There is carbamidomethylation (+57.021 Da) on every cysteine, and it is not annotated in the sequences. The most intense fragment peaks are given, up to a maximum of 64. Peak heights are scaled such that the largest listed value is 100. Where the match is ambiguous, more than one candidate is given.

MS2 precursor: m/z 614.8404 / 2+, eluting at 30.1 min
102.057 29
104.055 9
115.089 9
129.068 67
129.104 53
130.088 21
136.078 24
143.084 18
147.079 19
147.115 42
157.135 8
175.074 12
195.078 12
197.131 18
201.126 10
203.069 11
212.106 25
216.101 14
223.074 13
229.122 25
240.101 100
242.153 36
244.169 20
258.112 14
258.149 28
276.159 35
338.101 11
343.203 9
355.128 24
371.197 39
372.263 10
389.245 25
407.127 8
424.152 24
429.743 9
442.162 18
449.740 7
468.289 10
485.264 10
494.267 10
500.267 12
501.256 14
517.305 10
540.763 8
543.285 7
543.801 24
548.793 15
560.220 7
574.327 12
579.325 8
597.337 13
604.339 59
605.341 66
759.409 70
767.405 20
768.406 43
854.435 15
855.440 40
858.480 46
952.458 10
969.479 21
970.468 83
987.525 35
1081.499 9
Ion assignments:
y(1): 147.115
y(2): 244.169
y(3): 372.263
y(5): 574.327
y(7): 759.409
y(8): 858.480
y(8)++: 429.743
y(9): 987.525
y(9)++: 494.267
y(10)++: 543.801
y(11)++: 579.325
b(2): 143.084
b(3): 242.153
b(4): 371.197
y(1)-H2O: 129.104
y(1)-NH3: 130.088
y(9)-H2O++: 485.264
a(2): 115.089
a(4): 343.203
immonium E: 102.057
Ranking:
  AAVEVGQSDKPK (secure, 99%)
PTMs: none; Elemental formula: C52H89N15O19; Precursor error: +16.5 ppm; Termini: one end was not made by the enzyme

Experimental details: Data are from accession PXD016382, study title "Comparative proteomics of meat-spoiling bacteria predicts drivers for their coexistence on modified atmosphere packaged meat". The proteins had been digested by trypsin. The instrument in this experiment was Q Exactive HF-X; ions were fragmented by HCD.